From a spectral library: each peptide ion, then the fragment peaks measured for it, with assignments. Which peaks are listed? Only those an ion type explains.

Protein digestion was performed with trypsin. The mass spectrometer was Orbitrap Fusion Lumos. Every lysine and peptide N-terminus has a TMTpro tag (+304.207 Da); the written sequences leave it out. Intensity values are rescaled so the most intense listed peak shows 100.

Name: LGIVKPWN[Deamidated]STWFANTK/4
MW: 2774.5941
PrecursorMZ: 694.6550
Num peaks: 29
120.0804 16 imm(F)
159.0912 22 imm(W)
284.1386 4 PW internal
305.2140 6 whole tag
324.7026 5 y3-H2O^2+
325.1945 5 y3-NH3^2+
399.1650 4 PWN[Deamidated] internal
418.2978 8 b1
451.3194 32 y1
475.3194 7 b2
552.3673 20 y2
560.3901 100 b5^2+
588.4030 13 b3
648.3992 7 y3-H2O
649.3839 11 y3-NH3
666.4093 23 y3
687.4713 10 b4
701.9561 9 b7^2+
702.4586 10 b7^2+ isotope
719.4352 5 y4-H2O
720.4203 11 y4-NH3
737.4473 17 y4
759.4688 16 b8^2+
802.9850 14 b9^2+
844.5035 19 b10-H2O^2+
853.5084 17 b10^2+
884.5131 6 y5
946.5483 7 b11^2+
1119.7705 4 b5
Confidence: very high